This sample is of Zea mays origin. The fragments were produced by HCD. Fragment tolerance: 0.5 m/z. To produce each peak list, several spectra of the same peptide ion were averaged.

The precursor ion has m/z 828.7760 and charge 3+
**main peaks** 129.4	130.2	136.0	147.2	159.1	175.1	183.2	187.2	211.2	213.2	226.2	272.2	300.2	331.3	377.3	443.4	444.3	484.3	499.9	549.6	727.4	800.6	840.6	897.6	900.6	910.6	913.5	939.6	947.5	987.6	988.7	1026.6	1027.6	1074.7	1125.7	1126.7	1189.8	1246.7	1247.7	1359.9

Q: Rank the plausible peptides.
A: PKEEGWWLVIGDSSTNQLLAIK (almost certain)

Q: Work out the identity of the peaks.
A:
ion	m/z
y1	147.2
imm W	159.1
b2	226.2
y3	331.3
y4	444.3
b4	484.3
b6	727.4
y8	900.6
b7	913.5
y9	987.6
b8	1026.6
b8+i	1027.6
y10	1074.7
b9	1125.7
b9+i	1126.7
y11	1189.8
y12	1246.7
y12+i	1247.7
y13	1359.9